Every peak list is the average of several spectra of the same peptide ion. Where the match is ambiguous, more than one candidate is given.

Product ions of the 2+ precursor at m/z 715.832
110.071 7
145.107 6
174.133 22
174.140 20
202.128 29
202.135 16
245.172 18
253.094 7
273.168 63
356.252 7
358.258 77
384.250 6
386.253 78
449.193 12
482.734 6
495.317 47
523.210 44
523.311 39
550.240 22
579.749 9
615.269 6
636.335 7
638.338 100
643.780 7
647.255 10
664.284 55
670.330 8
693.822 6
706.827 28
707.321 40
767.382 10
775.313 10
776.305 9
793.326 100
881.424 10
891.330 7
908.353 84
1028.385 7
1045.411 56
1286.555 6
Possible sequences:
  [+144.1021]-GALHDENTC[+57.0215]NR, probability 99%
Modifications: an iTRAQ 4-plex tag on the N-terminus and carbamidomethylation on C9; Monoisotopic mass: 1429.6490 Da; Share of listed intensity explained: 92%; Backbone bonds with an ion: 8 of 10; Order taken from the database: C9-R11
Marked peaks: H immonium at 110.071; cleaved tag at 145.107; a1 at 174.133; b1 at 202.128; a2 at 245.172; HD internal at 253.094; b2 at 273.168; a3 at 358.258; b3 at 386.253; y3 at 449.193; b8-H2O 2+ at 482.734; a4 at 495.317; y8 2+ at 523.210; b4 at 523.311; y4 at 550.240; y9 2+ at 579.749; y10 2+ at 615.269; b5 at 638.338; y5-NH3 at 647.255; y5 at 664.284; precursor-H2O 2+ at 706.827; precursor-NH3 2+ at 707.321; b6 at 767.382; y6-H2O at 775.313; y6-NH3 at 776.305; y6 at 793.326; b7 at 881.424; y7-NH3 at 891.330; y7 at 908.353; y8-NH3 at 1028.385; y8 at 1045.411

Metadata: Source species: Plasmodium falciparum. Fragmentation technique: HCD.